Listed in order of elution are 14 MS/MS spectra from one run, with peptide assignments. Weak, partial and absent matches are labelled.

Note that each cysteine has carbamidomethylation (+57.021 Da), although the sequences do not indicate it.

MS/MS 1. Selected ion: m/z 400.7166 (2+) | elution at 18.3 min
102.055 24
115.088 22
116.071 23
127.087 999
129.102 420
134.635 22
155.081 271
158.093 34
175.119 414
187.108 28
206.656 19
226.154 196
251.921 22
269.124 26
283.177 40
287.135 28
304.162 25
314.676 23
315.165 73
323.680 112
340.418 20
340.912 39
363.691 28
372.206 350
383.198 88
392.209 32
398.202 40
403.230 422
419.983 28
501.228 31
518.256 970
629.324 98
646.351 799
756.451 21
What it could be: {"GPKDVER": "99%"}
Fragment assignments:
175.119	y1
304.162	y2
403.230	y3
518.256	y4
646.351	y5
323.680	y5²⁺
372.206	y6²⁺
155.081	b2
283.177	b3
398.202	b4
158.093	y1-NH3
287.135	y2-NH3
501.228	y4-NH3
629.324	y5-NH3
314.676	y5-H2O²⁺
315.165	y5-NH3²⁺
363.691	y6-NH3²⁺
127.087	a2
226.154	PK internal
102.055	immonium E

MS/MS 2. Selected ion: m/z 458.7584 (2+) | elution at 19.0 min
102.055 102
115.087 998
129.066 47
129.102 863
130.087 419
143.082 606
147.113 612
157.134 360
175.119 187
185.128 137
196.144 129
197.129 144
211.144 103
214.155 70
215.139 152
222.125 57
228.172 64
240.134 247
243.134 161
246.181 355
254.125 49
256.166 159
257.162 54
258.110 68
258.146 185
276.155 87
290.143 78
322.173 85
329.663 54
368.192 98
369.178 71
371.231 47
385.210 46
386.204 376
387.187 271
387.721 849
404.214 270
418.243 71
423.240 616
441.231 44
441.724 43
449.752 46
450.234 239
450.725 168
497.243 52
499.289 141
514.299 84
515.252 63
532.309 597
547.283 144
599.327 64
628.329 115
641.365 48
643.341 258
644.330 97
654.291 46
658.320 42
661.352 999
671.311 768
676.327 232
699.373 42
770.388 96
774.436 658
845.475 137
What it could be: {"AALEKQEK": "99%"}
Fragment assignments:
147.113	y1
276.155	y2
404.214	y3
532.309	y4
661.352	y5
774.436	y6
387.721	y6²⁺
845.475	y7
423.240	y7²⁺
143.082	b2
256.166	b3
385.210	b4
641.365	b6
129.102	y1-H2O
130.087	y1-NH3
258.146	y2-H2O
386.204	y3-H2O
387.187	y3-NH3
514.299	y4-H2O
643.341	y5-H2O
644.330	y5-NH3
322.173	y5-H2O²⁺
115.087	a2
228.172	a3
449.752	precursor-H2O²⁺
157.134	AL-CO internal
185.128	AL internal
215.139	LE-CO internal
243.134	LE internal
257.162	KQ internal
258.110	QE internal
371.231	LEK internal
499.289	LEKQ internal
102.055	immonium E

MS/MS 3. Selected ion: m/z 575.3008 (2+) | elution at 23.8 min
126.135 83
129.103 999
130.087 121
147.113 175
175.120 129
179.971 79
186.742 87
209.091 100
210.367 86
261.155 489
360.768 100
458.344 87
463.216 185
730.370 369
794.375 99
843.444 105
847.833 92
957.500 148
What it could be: {"KNIM(+15.99)ALSDGGK": "90%"}
Fragment assignments:
147.113	y1
261.155	y3
463.216	y5
794.375	y8
129.103	y1-H2O
130.087	y1-NH3
730.370	y8-CH4SO
957.500	y10-CH4SO

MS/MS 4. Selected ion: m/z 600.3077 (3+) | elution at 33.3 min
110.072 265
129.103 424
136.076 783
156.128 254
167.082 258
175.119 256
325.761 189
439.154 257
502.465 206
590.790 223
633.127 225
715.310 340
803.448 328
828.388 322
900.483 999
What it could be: {"HGDEIYIAPSGVQKER": "90%"}
Fragment assignments:
175.119	y1
803.448	y7
900.483	y8
439.154	b4
715.310	b6
828.388	b7
110.072	immonium H
136.076	immonium Y

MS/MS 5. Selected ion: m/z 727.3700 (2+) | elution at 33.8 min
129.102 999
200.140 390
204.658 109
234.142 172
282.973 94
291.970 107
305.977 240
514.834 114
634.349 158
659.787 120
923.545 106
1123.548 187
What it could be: {"AKMSSSEVGPFVSK": "90%"}
Fragment assignments:
234.142	y2
634.349	y6
1123.548	y11
200.140	b2
129.102	y1-H2O

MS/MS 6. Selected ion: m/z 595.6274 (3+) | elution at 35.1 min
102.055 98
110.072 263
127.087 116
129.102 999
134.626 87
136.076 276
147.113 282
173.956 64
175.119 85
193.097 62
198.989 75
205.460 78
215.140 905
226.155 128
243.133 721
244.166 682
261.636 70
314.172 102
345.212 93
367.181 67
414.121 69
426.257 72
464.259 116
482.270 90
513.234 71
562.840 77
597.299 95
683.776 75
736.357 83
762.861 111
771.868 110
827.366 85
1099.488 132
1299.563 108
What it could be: {"LEAMKLNECVDHTPK": "99%"}
Fragment assignments:
147.113	y1
244.166	y2
345.212	y3
482.270	y4
597.299	y5
1099.488	y9
736.357	y12²⁺
771.868	y13²⁺
243.133	b2
314.172	b3
129.102	y1-H2O
226.155	y2-H2O
464.259	y4-H2O
762.861	y13-H2O²⁺
215.140	a2
102.055	immonium E
110.072	immonium H

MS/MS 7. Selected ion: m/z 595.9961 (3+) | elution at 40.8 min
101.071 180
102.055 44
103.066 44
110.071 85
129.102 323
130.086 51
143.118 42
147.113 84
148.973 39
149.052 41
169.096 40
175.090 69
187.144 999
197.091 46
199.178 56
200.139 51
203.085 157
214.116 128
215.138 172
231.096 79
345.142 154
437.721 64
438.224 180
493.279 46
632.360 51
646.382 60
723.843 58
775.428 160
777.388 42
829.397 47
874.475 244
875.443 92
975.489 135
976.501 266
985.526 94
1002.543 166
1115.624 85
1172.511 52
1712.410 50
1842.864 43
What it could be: {"VNTENLLQVENTGKVK": "90%"}
Fragment assignments:
147.113	y1
646.382	y6
775.428	y7
874.475	y8
1002.543	y9
1115.624	y10
214.116	b2
129.102	y1-H2O
130.086	y1-NH3
985.526	y9-NH3
197.091	b2-NH3
101.071	immonium Q
102.055	immonium E

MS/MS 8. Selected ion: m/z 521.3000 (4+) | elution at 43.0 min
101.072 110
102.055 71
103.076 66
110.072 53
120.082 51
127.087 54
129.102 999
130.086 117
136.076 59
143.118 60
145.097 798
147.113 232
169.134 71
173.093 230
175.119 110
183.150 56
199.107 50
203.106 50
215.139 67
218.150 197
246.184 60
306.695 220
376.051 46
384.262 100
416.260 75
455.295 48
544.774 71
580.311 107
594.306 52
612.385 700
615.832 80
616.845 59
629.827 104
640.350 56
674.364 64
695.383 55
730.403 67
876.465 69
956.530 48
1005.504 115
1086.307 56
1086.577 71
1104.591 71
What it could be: {"TTRKEQTADGVAVIPVLQR": "90%"}
Fragment assignments:
175.119	y1
416.260	y3
612.385	y5
306.695	y5²⁺
203.106	b2
544.774	b10²⁺
594.306	b11²⁺
629.827	b12²⁺
101.072	immonium Q
102.055	immonium E

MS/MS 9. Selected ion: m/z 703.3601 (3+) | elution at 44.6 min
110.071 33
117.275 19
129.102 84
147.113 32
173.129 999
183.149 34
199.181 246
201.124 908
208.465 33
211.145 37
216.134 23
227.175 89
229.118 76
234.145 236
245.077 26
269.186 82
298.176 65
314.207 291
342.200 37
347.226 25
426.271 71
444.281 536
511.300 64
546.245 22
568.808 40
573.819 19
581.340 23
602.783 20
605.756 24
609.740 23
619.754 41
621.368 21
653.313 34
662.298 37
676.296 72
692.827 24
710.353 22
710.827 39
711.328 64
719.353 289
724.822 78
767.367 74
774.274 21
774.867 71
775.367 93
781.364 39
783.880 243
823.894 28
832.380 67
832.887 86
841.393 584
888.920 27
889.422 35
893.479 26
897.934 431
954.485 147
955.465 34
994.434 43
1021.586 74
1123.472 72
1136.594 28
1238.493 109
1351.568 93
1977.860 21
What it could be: {"SLIIDEGEDDLGRGGHPLSK": "99%"}
Fragment assignments:
147.113	y1
234.145	y2
347.226	y3
444.281	y4
581.340	y5
1021.586	y10
511.300	y10²⁺
568.808	y11²⁺
719.353	y14²⁺
783.880	y15²⁺
841.393	y16²⁺
897.934	y17²⁺
954.485	y18²⁺
201.124	b2
314.207	b3
129.102	y1-H2O
216.134	y2-H2O
426.271	y4-H2O
710.353	y14-H2O²⁺
774.867	y15-H2O²⁺
775.367	y15-NH3²⁺
832.380	y16-H2O²⁺
888.920	y17-H2O²⁺
889.422	y17-NH3²⁺
823.894	b16-H2O²⁺
173.129	a2
183.149	PL-CO internal
199.181	LI-CO internal
211.145	PL internal
227.175	LI internal
229.118	ID internal
245.077	DE internal
298.176	PLS internal
342.200	IID internal
110.071	immonium H
832.887	y16-H2O²⁺ M+1

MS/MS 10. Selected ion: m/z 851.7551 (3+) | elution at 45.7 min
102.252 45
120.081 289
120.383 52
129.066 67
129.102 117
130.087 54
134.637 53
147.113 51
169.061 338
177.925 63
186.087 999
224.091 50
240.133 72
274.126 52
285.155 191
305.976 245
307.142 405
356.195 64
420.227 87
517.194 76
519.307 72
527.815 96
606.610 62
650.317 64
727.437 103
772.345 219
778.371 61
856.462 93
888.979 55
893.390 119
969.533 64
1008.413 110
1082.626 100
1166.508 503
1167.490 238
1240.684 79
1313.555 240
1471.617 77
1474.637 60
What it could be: {"GQVAKKEDLISAFGTDDQTEICK": "99%"}
Fragment assignments:
147.113	y1
307.142	y2
420.227	y3
650.317	y5
778.371	y6
893.390	y7
1008.413	y8
1166.508	y10
1313.555	y11
1471.617	y13
186.087	b2
285.155	b3
356.195	b4
856.462	b8
969.533	b9
1082.626	b10
1240.684	b12
129.102	y1-H2O
130.087	y1-NH3
169.061	b2-NH3
120.081	immonium F

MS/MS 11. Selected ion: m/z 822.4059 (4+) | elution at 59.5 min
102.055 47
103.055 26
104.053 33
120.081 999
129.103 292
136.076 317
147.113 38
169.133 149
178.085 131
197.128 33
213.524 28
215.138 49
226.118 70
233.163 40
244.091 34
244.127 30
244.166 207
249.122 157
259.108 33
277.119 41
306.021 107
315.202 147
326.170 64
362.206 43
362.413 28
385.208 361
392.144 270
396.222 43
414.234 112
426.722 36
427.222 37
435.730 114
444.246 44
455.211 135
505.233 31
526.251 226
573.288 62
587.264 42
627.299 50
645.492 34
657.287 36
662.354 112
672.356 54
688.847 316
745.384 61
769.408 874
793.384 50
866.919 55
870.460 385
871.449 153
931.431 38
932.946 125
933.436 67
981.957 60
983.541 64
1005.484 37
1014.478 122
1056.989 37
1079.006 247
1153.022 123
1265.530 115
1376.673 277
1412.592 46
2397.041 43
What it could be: {"VDKATFMVGSYGPRPEEYEFLTPVEEAPK": "99%"}
Fragment assignments:
147.113	y1
244.166	y2
315.202	y3
444.246	y4
573.288	y5
672.356	y6
769.408	y7
385.208	y7²⁺
870.460	y8
435.730	y8²⁺
983.541	y9
414.234	b4
662.354	b6
793.384	b7
932.946	b17²⁺
1014.478	b18²⁺
1079.006	b19²⁺
129.103	y1-H2O
427.222	y4-NH3
426.722	y8-H2O²⁺
326.170	b3-NH3
396.222	b4-H2O
1005.484	b18-H2O²⁺
169.133	PV-CO internal
197.128	PV internal
215.138	LT internal
249.122	TF internal
259.108	EF-H2O internal
277.119	EF internal
362.206	FLT internal
455.211	PVEE internal
526.251	PVEEA internal
102.055	immonium E
104.053	immonium M
120.081	immonium F
136.076	immonium Y

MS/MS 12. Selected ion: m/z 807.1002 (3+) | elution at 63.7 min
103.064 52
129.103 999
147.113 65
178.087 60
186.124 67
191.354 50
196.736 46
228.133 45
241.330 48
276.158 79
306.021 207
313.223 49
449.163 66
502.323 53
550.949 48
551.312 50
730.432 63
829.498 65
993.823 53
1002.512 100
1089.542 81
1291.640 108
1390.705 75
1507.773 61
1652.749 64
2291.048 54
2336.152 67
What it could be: {"LKATMDAGKLVSDEMVVELIEK": "90%"}
Fragment assignments:
147.113	y1
276.158	y2
502.323	y4
730.432	y6
829.498	y7
1291.640	y11
1390.705	y12
1089.542	y20²⁺
313.223	b3
129.103	y1-H2O

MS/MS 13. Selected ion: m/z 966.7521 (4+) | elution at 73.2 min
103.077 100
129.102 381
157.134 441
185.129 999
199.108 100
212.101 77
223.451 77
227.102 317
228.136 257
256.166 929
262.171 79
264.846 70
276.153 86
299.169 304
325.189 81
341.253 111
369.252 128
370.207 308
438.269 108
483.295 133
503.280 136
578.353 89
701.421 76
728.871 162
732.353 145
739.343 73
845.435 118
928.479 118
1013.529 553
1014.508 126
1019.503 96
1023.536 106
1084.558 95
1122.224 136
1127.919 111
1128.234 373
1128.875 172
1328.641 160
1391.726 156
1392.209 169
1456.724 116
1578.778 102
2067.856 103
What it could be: {"LAALNPESNTAGLDIFAKFSAYIKNSNPALNDNLEK": "90%"}
Fragment assignments:
276.153	y2
503.280	y4
732.353	y6
845.435	y7
1013.529	y9
1328.641	y12
1456.724	y13
728.871	y13²⁺
1019.503	y18²⁺
1391.726	y25²⁺
1023.536	y28³⁺
1127.919	y31³⁺
185.129	b2
256.166	b3
369.252	b4
483.295	b5
129.102	y1-H2O
157.134	a2
341.253	a4
199.108	PE-CO internal
212.101	NP internal
227.102	PE internal
228.136	LN internal
325.189	LNP internal
370.207	AALN internal

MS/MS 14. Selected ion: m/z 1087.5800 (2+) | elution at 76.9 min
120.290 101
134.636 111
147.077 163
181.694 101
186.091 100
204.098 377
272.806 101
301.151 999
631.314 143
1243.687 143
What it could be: {"LKAPFSELPFLPLYQEPGQ": "60%"}
Fragment assignments:
147.077	y1
204.098	y2
301.151	y3
1243.687	b11

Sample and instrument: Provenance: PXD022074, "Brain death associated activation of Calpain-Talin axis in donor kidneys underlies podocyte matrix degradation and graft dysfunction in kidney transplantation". The sample was taken from Homo sapiens. Biopsies homogenised in RIPA with inhibitors; pools of five per outcome separated by SDS-PAGE, lanes cut into horizontal slices, in-gel reduction, alkylation and trypsin digestion; nano-UHPLC-MS/MS on Q Exactive HF, label-free. The sample: run type: fraction series; material: kidney cortex biopsy, pooled; fraction: gel slice 18. Enzymatic digestion was performed using trypsin. Note that the instrument was Q Exactive HF.